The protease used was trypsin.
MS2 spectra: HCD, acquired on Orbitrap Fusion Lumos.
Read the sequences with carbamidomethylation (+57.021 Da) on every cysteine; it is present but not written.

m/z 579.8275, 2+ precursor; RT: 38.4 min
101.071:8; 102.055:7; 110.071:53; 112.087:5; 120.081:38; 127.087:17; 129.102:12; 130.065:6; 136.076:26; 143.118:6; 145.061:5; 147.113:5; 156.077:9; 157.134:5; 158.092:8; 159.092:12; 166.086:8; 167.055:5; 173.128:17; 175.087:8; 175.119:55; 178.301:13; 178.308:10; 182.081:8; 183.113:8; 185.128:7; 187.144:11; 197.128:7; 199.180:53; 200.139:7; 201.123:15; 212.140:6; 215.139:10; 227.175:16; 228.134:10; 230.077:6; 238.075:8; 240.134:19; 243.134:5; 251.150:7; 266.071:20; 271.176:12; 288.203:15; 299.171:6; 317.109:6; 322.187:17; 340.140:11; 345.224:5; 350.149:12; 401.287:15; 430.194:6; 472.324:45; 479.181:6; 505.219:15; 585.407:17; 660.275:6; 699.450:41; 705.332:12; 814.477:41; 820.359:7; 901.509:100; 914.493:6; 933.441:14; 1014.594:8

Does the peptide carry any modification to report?
Modifications to report: none.

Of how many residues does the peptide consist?
11 residues.

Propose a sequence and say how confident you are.
GSLSDNIALIR
How sure: very high, 99%
Alternatives: nothing close

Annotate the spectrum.
R-NH3 immonium 112.087
b2+ 145.061
y1-NH3+ 158.092
y1+ 175.119
b3-H2O+ 240.134
y2-NH3+ 271.176
y2+ 288.203
internal NIA 299.171
internal SDN 317.109
y3+ 401.287
internal LSDN 430.194
y4+ 472.324
y5+ 585.407
y6+ 699.450
y7+ 814.477
y8+ 901.509
y9+ 1014.594

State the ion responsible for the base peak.
m/z 901.509 is identified as y8+, representing the last 8 residues (SDNIALIR), charge 1+.

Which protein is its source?
Peptidase S1 domain-containing protein (O3P69_010455, A0AAW0TSK9), residues 163 to 173.

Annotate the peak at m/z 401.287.
The signal at m/z 401.287 is annotated y3+: the last 3 residues (LIR), charge 1+.